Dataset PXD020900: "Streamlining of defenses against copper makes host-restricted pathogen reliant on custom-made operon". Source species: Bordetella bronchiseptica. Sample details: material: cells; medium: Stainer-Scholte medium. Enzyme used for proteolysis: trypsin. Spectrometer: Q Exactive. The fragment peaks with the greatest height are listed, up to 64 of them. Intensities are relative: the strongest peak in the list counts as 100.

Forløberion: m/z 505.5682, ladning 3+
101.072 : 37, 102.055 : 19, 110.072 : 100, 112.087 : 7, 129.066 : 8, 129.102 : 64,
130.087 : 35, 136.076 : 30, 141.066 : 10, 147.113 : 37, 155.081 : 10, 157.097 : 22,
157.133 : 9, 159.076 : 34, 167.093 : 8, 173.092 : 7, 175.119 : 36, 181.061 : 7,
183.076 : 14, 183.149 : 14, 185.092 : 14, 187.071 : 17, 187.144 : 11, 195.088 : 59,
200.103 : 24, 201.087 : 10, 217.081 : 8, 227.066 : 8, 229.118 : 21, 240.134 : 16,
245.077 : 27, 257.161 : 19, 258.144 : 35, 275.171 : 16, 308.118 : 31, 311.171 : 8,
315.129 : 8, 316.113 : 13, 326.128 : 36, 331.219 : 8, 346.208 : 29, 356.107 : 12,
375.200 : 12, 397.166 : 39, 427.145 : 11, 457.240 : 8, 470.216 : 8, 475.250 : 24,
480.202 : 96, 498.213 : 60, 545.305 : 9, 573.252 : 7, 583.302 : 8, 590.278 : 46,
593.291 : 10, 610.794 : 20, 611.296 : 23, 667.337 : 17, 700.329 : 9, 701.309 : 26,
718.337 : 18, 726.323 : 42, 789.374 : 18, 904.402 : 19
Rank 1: HGMATLDAQDEAQK (prob. 0.99)
Modified residues: none
Formula: C61H99N19O24S
Calculated mass: 1513.6831 Da
Intensity explained: 81%
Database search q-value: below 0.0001
Source protein: CobW C-terminal domain-containing protein (BB0181, A0A0H3LGM7)
Residues: 142-155
Organism: Bordetella bronchiseptica
Residues whose order the peaks leave open: H1-G2
Marked peaks:
101.072 : 37 <imm Q>, 102.055 : 19 <imm E>, 110.072 : 100 <imm H>, 112.087 : 7 <?>, 129.066 : 8 <?>, 129.102 : 64 <y1-H2O>,
130.087 : 35 <y1-NH3>, 136.076 : 30 <?>, 141.066 : 10 <?>, 147.113 : 37 <y1>, 155.081 : 10 <int. AT-H2O>, 157.097 : 22 <?>,
157.133 : 9 <?>, 159.076 : 34 <int. DA-CO>, 167.093 : 8 <a2>, 173.092 : 7 <int. AT>, 175.119 : 36 <?>, 181.061 : 7 <?>,
183.076 : 14 <int. EA-H2O>, 183.149 : 14 <?>, 185.092 : 14 <?>, 187.071 : 17 <int. DA>, 187.144 : 11 <?>, 195.088 : 59 <b2>,
200.103 : 24 <int. AQ>, 201.087 : 10 <int. EA>, 217.081 : 8 <int. DE-CO>, 227.066 : 8 <int. DE-H2O>, 229.118 : 21 <int. LD>, 240.134 : 16 <?>,
245.077 : 27 <int. DE>, 257.161 : 19 <y2-H2O>, 258.144 : 35 <y2-NH3>, 275.171 : 16 <y2>, 308.118 : 31 <b3-H2O>, 311.171 : 8 <?>,
315.129 : 8 <int. DAQ>, 316.113 : 13 <int. DEA>, 326.128 : 36 <b3>, 331.219 : 8 <?>, 346.208 : 29 <y3>, 356.107 : 12 <?>,
375.200 : 12 <?>, 397.166 : 39 <b4>, 427.145 : 11 <?>, 457.240 : 8 <y4-H2O>, 470.216 : 8 <a5>, 475.250 : 24 <y4>,
480.202 : 96 <b5-H2O>, 498.213 : 60 <b5>, 545.305 : 9 <?>, 573.252 : 7 <y5-NH3>, 583.302 : 8 <a6>, 590.278 : 46 <y5>,
593.291 : 10 <b6-H2O>, 610.794 : 20 <?>, 611.296 : 23 <b6>, 667.337 : 17 <?>, 700.329 : 9 <y6-H2O>, 701.309 : 26 <y6-NH3>,
718.337 : 18 <y6>, 726.323 : 42 <b7>, 789.374 : 18 <y7>, 904.402 : 19 <y8>